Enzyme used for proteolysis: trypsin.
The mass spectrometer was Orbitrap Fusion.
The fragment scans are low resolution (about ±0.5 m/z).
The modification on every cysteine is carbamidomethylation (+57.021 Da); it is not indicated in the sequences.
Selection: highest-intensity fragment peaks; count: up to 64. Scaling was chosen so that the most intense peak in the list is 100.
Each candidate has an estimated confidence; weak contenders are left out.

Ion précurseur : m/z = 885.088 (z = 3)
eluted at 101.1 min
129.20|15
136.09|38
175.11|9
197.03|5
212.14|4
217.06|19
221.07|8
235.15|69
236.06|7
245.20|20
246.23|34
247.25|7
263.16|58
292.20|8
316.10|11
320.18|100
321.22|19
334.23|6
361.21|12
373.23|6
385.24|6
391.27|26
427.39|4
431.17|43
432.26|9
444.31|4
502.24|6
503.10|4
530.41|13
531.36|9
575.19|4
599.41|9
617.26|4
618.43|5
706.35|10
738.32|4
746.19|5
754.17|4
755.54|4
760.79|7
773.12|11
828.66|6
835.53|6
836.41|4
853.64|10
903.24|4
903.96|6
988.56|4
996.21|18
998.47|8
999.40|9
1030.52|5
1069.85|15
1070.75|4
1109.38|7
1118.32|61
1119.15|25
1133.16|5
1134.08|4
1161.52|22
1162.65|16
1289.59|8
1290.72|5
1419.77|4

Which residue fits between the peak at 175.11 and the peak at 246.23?
The residue mass of alanine (A) is 71.04, which matches the gap of 71.12.

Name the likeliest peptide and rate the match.
VYGVPFADVSVTEKYYEMVDDAR
ID confidence: 99%

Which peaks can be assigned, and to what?
175.11,y1 +R
246.23,y2 +A
361.21,y3 +D
575.19,y5 +VD
706.35,y6 +M
835.53,y7 +E
998.47,y8 +Y
1161.52,y9 +Y
1289.59,y10 +K
853.64,y14^2+
903.24,y15^2+ +V
996.21,y17^2+ +AD
1069.85,y18^2+ +F
1118.32,y19^2+ +P
263.16,b2 +VY
320.18,b3 +G
618.43,b12^2+
828.66,b15^2+ +EKY
245.20,b2-H2O
235.15,a2
292.20,a3
391.27,a4
136.09,Imm-Y
836.41,y7 isotope
1162.65,y9 isotope
1290.72,y10 isotope

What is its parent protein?
Ribonucleoside-diphosphate reductase subunit alpha 1 (nrdE1, P0CG99), residues 325 to 347.